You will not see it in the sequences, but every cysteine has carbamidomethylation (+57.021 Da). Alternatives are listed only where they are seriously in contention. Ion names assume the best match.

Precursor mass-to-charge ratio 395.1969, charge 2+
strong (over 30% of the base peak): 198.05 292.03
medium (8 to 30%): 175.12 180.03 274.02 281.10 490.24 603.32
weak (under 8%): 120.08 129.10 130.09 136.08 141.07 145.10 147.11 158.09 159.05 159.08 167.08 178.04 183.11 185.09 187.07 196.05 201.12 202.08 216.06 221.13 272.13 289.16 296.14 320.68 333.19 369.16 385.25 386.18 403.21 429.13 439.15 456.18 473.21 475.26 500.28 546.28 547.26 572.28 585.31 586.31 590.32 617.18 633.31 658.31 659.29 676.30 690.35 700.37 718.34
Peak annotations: {"y4": 490.24, "y5": 603.32, "y1": 175.12, "a2": 159.08, "y3": 403.21, "y6": 718.34, "b2": 187.07, "y1-17": 158.09, "y3-17": 386.18, "y4-17": 473.21, "y2-17": 272.13, "y5-18": 585.31, "y2": 289.16}
Match: ADLSNNR
P(correct): 99%
Modifications: none
Formula: C30H52N12O13
Error: +2.0 ppm
Matched intensity: 21%
Cleavages seen: 6 of 6
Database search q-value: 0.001
Protein: Beta-glucuronidase (Gusb, P12265)
Position in protein: 49-55
Protein's organism: Mus musculus
Precursor neutral mass: 788.379 Da

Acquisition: Species of origin: Mus musculus. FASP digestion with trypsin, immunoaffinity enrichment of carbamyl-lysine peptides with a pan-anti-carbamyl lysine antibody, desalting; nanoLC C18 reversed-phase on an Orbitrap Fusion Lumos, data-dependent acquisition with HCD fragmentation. Cleavage enzyme: trypsin. MS/MS on Orbitrap Fusion Lumos, fragmentation by HCD.